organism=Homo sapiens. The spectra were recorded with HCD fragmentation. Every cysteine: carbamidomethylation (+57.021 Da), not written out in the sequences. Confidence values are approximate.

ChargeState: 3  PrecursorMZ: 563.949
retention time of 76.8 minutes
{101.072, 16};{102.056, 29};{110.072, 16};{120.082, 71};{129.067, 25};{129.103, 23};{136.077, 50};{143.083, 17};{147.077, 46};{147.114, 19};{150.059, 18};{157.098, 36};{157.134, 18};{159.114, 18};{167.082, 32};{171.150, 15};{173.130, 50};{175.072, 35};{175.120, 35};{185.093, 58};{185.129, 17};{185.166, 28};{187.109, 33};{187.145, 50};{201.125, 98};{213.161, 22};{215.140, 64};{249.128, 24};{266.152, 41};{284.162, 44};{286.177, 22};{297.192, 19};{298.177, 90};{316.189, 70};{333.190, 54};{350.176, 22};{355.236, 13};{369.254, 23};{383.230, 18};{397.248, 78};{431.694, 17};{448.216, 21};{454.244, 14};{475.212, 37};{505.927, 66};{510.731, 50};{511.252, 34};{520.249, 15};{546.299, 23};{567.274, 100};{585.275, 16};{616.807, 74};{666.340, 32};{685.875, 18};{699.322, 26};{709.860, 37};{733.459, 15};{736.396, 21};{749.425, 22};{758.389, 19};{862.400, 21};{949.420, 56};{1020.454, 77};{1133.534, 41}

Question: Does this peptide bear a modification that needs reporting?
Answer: Modifications to report: none.

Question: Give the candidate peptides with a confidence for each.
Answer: SSPSVVLASYNHDGTR
Match confidence: 99%

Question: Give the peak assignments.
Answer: 110.072 (immonium H), 136.077 (immonium Y), 147.077 (a2), 175.072 (b2), 175.120 (y1), 266.152 (int PSV-H2O), 284.162 (int PSV), 286.177 (int SVV), 333.190 (y3), 383.230 (int PSVV), 431.694 (y7^2), 448.216 (y4), 475.212 (y8^2), 505.927 (y14^3), 510.731 (y9^2), 567.274 (y10^2), 585.275 (y5), 616.807 (y11^2), 666.340 (y12^2), 699.322 (y6), 709.860 (y13^2), 758.389 (y14^2), 949.420 (y8), 1020.454 (y9), 1133.534 (y10)